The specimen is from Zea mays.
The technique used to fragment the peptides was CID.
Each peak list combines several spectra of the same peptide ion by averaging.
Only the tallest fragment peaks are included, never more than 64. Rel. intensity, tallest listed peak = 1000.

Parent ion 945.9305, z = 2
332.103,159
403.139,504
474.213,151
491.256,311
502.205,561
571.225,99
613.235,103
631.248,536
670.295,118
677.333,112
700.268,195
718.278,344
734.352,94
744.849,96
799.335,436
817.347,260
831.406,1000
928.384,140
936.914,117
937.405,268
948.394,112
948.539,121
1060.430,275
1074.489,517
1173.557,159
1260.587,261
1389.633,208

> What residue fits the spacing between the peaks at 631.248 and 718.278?
They sit 87.030 apart, and that matches serine (S) (residue mass 87.032).

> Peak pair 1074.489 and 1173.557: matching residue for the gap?
Measured gap 99.068 versus residue mass 99.068: a match to valine (V).

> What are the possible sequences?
{"SDEAVESVENPGWC[Carbamidomethyl]IAK": "99%"}

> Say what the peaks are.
{"332.103": "b(3)", "403.139": "b(4)", "474.213": "a(5)", "491.256": "y(4)", "502.205": "b(5)", "613.235": "b(6)-H2O", "631.248": "b(6)", "677.333": "y(5)", "700.268": "b(7)-H2O", "718.278": "b(7)", "734.352": "y(6)", "744.849": "y(13)++", "799.335": "b(8)-H2O", "817.347": "b(8)", "831.406": "y(7)", "928.384": "b(9)-H2O", "936.914": "precursor-H2O++", "937.405": "precursor-NH3++", "1060.430": "b(10)", "1074.489": "y(9)", "1173.557": "y(10)", "1260.587": "y(11)", "1389.633": "y(12)"}

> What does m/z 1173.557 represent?
The ion observed at m/z 1173.557 is y(10). It represents the last 10 residues (VENPGWCIAK), charge 1+.

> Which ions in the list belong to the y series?
y4, y5, y6, y7, y9, y10, y11, y12 and y13.

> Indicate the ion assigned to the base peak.
m/z 831.406 is identified as y(7), representing the last 7 residues (PGWCIAK), charge 1+.

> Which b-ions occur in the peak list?
b3, b4, b5, b6, b7, b8 and b10.